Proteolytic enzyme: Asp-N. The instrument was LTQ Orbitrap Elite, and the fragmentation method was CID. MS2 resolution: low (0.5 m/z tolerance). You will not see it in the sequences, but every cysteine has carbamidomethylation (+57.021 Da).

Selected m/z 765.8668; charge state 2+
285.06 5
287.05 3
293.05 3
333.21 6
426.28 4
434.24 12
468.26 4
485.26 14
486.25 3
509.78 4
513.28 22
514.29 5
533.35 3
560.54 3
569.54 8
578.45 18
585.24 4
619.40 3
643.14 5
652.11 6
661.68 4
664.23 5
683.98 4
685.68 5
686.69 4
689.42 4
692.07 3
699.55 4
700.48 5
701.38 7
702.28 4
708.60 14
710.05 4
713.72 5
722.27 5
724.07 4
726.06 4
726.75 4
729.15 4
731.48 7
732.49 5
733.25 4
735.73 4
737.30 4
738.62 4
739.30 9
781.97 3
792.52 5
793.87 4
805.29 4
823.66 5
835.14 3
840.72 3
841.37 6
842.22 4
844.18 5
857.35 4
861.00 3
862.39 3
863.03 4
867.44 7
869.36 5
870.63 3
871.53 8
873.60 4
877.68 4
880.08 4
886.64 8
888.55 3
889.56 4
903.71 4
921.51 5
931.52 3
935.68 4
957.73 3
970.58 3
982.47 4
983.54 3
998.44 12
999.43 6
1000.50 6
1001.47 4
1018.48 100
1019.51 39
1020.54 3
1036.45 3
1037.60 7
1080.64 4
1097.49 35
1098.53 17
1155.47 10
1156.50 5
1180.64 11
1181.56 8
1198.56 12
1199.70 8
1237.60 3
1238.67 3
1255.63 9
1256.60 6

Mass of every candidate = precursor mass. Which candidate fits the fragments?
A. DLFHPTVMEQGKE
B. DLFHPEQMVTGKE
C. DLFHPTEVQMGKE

Answer B: DLFHPEQMVTGKE. Matched b and y ions per candidate: 12 for A, 20 for B and 13 for C.

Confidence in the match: high, 99%
Identified fragments: y9 (1018.48), y9 isotope (1019.51), b9 (1097.49), b4 (513.28), y10(2+) (578.45), b9 isotope (1098.53), y12(2+) (708.60), a4 (485.26), b10 (1198.56), y4 (434.24), b8 (998.44), b10-H2O (1180.64), y10 (1155.47), b11 (1255.63), b6 (739.30), b10 isotope (1199.70), b7 (867.44), b11 isotope (1256.60), y3 (333.21), y9-H2O (1000.50), b8 isotope (999.43), y10 isotope (1156.50), b4 isotope (514.29), y8 (921.51), b11-H2O (1237.60), y5 (533.35)